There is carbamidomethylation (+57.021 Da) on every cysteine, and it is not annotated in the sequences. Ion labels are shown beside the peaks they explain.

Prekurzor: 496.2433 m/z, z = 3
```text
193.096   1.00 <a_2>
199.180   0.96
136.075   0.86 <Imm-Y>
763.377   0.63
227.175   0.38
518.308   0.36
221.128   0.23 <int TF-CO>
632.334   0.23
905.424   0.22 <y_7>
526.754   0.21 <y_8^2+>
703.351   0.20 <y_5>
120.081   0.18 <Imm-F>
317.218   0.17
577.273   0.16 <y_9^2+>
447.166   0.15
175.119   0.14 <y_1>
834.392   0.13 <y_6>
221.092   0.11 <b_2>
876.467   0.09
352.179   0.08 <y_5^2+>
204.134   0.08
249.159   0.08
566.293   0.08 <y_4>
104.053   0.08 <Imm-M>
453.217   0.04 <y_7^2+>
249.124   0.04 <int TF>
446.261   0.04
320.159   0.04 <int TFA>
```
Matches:
#1 GYLTFAMHDYLR | secure, 99%
Chemical formula: C69H99N17O18S | Intensity explained: 54% | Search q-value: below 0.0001 | Measured neutral mass: 1485.708 Da | Stretches of unproven order: G1-Y2, D9-L11
Apparently also in the isolation window: LLMWEIGK (2+), giving 204.134 y_2 | 227.175 b_2 | 317.218 y_3 | 446.261 y_4 | 763.377 y_6 | 876.467 y_7

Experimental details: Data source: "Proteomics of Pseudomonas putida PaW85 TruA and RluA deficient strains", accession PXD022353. Taxon: Pseudomonas putida KT2440. The digest was prepared with trypsin. Mass spectrometer: LTQ Orbitrap XL.